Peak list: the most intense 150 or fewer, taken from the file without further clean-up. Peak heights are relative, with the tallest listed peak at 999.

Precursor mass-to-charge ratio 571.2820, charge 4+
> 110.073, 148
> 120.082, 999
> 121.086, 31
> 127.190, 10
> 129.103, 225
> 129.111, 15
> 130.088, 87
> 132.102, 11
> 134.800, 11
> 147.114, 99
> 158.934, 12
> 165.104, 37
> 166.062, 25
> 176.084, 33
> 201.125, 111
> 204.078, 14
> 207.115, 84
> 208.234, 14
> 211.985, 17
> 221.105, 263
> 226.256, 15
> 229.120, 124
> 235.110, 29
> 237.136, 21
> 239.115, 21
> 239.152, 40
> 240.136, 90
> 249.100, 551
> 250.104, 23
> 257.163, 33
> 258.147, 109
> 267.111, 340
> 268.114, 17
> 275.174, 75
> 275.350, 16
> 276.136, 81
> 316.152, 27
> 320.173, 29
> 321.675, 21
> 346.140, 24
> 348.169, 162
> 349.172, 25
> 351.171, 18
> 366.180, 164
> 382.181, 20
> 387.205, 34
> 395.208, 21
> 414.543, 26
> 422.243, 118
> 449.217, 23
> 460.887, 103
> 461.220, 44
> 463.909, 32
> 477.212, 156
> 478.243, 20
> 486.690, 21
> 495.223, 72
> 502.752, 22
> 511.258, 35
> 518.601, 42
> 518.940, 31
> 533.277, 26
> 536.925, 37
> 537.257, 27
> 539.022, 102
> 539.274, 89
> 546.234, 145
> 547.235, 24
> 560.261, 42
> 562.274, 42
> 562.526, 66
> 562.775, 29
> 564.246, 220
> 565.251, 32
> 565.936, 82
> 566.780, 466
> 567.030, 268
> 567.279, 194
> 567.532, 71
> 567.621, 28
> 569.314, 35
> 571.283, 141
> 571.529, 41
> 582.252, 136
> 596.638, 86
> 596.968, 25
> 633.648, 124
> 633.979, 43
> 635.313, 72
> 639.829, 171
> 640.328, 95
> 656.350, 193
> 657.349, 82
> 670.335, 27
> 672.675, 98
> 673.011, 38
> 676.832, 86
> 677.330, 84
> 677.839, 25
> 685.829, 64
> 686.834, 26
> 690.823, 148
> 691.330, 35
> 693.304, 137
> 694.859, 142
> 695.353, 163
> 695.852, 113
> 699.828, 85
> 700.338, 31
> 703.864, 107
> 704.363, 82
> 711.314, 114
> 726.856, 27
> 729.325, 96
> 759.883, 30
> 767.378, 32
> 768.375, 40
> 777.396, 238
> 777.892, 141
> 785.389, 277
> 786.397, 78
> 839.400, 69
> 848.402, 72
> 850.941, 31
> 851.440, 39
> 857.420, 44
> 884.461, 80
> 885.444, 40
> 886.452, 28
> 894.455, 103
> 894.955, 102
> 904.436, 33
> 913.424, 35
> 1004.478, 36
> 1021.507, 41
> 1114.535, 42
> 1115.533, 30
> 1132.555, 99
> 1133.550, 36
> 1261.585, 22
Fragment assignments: 639.829 y11++, 703.864 y12++ +Q, 777.396 y13++ +F, 518.601 y13+++, 850.941 y14++ +F, 567.621 y14+++, 894.455 y15++ +S, 596.638 y15+++, 672.675 y17+++ +VE, 539.022 y18++++ +H, 267.111 b2+ +EH, 366.180 b3+ +V, 495.223 b4+ +E, 582.252 b5+ +S, 729.325 b6+ +F, 1132.555 b9+ +FQK, 566.780 b9++, 201.125 y2-H2O+, 694.859 y12-H2O++, 695.353 y12-NH3++, 885.444 y15-H2O++, 249.100 b2-H2O+, 348.169 b3-H2O+, 477.212 b4-H2O+, 564.246 b5-H2O+, 711.314 b6-H2O+, 1114.535 b9-H2O+, 1261.585 b10-H2O+, 239.115 a2+, 567.030 precursor-NH3++++, 571.283 precursor++++, 207.115 int SF-CO, 229.120 int VE, 235.110 int SF, 237.136 int HV, 257.163 int QK, 276.136 int FQ, 316.152 int VES, 382.181 int SFF, 110.073 immonium H, 120.082 immonium F, 121.086 immonium F M+1, 250.104 b2-H2O+ M+1, 268.114 b2+ M+1, 349.172 b3-H2O+ M+1, 518.940 y13+++ M+1, 539.274 y18++++ M+1, 565.251 b5-H2O+ M+1, 567.279 precursor-NH3++++ M+1, 567.532 precursor-NH3++++ M+2, 571.529 precursor++++ M+1, 596.968 y15+++ M+1, 640.328 y11++ M+1, 673.011 y17+++ M+1, 695.852 y12-NH3++ M+1, 704.363 y12++ M+1, 777.892 y13++ M+1, 851.440 y14++ M+1, 894.955 y15++ M+1, 1115.533 b9-H2O+ M+1, 1133.550 b9+ M+1
Peptide: EHVESFFQKM(+15.99)DRNKDGVVT (high)
Mods: oxidation on M10
Monoisotopic mass: 2281.0797 Da
Precursor error: +8.4 ppm
Explained intensity: 62%
Backbone bonds with an ion: 9 of 18
Taxon: Homo sapiens
Measured neutral mass: 2281.099 Da
Order not fixed by the main ion series: M10-T19

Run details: Sample: Homo sapiens. Which fragmentation method? HCD.